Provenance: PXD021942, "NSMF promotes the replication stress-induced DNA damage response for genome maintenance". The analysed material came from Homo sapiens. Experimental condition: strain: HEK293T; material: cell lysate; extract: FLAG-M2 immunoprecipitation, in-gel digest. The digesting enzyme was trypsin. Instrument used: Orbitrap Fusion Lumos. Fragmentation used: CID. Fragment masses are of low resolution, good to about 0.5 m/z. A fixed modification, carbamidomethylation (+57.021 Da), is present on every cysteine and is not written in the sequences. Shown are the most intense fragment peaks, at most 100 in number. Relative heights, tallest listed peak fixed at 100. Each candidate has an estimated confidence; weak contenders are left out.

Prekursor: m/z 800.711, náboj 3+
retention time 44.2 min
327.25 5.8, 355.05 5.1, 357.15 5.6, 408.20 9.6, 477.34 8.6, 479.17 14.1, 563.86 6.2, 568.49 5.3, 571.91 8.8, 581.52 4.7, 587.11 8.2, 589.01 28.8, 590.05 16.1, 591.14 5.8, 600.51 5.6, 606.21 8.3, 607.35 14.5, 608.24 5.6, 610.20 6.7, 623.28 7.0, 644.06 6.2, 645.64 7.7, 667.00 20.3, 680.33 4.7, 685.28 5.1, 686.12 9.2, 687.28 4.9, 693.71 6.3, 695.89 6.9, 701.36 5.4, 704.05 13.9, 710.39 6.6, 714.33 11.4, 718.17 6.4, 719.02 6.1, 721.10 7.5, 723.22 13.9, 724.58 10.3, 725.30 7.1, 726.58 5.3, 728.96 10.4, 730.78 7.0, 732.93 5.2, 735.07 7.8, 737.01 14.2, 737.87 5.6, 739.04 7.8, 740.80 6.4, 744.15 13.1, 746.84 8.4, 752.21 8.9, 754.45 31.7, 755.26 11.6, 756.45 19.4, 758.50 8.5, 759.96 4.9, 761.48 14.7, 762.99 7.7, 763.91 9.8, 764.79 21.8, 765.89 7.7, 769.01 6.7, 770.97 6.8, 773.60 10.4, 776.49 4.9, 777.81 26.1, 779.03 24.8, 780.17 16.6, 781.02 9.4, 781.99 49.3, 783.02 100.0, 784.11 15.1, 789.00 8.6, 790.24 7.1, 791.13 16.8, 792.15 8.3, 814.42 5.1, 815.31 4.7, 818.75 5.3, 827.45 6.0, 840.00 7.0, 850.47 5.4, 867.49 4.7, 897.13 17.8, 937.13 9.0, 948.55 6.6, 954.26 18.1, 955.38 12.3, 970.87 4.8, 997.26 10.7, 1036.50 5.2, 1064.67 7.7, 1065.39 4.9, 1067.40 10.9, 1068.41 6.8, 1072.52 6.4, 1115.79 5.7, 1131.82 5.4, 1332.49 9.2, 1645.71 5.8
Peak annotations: y6 754.45, b13++ 667.00, y8 or y17++ 954.26, b17++ 897.13, y5 607.35, y4 479.17, b14++ 723.22, y6 isotope 755.26, b14-H2O++ 714.33, y9 1067.40, y3 408.20, b13 1332.49, b6 606.21, y19++ 1064.67, y15++ 840.00, y9 isotope 1068.41, b16 1645.71, y5 isotope 608.24, y7-NH3 850.47, y7 867.49
Putative peptide: AVTGYNDPETGNIISLFQAM[Oxidation]NK isolated at M+1
How sure: 60%
Competing matches: AVTGYNDPETGNIISLFQ[Deamidated]AM[Oxidation]NK (10%)
Measured neutral mass: 2399.111 Da (M+1 peak)